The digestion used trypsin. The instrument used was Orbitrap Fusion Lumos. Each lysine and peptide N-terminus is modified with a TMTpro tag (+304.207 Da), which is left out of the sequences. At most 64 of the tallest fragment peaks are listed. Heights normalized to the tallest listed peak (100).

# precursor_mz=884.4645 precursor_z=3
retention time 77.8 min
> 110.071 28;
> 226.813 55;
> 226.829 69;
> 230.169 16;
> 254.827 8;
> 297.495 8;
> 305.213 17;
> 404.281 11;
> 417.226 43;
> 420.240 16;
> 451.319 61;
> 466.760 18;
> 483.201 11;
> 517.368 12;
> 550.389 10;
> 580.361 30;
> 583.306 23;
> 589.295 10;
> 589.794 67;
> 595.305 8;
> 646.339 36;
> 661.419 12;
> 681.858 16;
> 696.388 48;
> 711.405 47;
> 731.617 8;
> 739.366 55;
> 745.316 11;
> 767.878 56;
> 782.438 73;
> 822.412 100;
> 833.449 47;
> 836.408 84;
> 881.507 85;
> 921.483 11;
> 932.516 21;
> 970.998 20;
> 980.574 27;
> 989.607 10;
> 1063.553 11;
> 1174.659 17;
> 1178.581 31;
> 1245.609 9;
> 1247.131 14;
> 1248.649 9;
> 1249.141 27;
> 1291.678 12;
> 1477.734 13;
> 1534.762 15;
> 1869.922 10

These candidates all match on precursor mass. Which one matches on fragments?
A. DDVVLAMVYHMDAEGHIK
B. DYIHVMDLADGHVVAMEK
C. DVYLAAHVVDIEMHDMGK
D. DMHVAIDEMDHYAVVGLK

The answer is B. b and y ions with a match: 2 for A, 26 for B, 2 for C and 2 for D.

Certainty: near certain
Explained peaks: 451.319 y1; 580.361 y2; 711.405 y3; 782.438 y4; 881.507 y5; 980.574 y6; 1174.659 y8; 420.240 b1; 583.306 b2; 696.388 b3; 833.449 b4; 417.226 b4 2+; 932.516 b5; 466.760 b5 2+; 1063.553 b6; 1178.581 b7; 589.794 b7 2+; 1291.678 b8; 646.339 b8 2+; 681.858 b9 2+; 1477.734 b10; 739.366 b10 2+; 1534.762 b11; 767.878 b11 2+; 836.408 b12 2+; 970.998 b15 2+; 483.201 int(HVMD); 110.071 immonium H; 305.213 whole tag